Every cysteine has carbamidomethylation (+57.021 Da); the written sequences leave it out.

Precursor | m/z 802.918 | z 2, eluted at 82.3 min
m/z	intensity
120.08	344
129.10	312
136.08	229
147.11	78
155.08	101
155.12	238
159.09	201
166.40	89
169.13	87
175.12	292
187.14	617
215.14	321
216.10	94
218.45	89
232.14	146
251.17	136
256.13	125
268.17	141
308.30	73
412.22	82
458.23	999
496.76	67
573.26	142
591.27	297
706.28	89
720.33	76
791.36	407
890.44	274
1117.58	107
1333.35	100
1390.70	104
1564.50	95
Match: TIATTNLVAFDPEGR - secure, 99%
Mods: none; Molecular formula: C70H113N19O24; Matched intensity: 62%; Bonds covered: 9 of 14; Stretches of unproven order: T1-I2, A3-T5, N6-L7, P12-E13
Fragment annotation:
ion	m/z
y4	458.23
a2	187.14
y7	791.36
imm(F)	120.08
b2	215.14
y1	175.12
y8	890.44
y2	232.14
y5	573.26
b3-H2O	268.17
y10	1117.58
y13	1390.70
int. TN	216.10
y6	720.33

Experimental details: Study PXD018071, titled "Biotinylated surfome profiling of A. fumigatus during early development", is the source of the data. Organism(s): Aspergillus fumigatus CEA10. Sample details: strain: CEA10; extract: SDS buffer extract. Peptides were produced with trypsin as the protease. Recorded on Q Exactive HF.